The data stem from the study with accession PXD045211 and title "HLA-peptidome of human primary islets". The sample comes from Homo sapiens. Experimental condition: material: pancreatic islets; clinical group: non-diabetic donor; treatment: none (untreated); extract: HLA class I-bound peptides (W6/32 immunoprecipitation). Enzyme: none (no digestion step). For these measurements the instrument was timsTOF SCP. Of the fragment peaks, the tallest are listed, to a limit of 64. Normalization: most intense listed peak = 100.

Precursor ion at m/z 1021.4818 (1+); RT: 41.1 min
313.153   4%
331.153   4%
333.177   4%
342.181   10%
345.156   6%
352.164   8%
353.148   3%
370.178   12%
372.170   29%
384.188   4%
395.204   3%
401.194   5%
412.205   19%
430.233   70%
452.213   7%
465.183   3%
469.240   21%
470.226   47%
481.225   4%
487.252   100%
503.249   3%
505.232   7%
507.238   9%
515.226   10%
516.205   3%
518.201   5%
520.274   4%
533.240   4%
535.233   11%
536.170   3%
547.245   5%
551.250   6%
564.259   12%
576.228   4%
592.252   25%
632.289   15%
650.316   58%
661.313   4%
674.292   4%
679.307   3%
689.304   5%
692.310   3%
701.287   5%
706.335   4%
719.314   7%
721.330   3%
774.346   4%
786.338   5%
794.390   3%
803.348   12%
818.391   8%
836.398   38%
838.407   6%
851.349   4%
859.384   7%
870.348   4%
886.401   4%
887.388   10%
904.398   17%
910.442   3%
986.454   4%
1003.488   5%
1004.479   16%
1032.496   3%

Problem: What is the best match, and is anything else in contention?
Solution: {"GQWYGPNTV": "99%"}

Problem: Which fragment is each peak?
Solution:
mz,ion
313.153,internal-PNT
333.177,y3
370.178,internal-GPNT
372.170,b3
430.233,y4
469.240,y5-H2O
470.226,y5-NH3
487.252,y5
507.238,a4
518.201,b4-NH3
535.233,b4
564.259,a5
592.252,b5
650.316,y6
661.313,a6
689.304,b6
803.348,b7
818.391,y7-H2O
836.398,y7
904.398,b8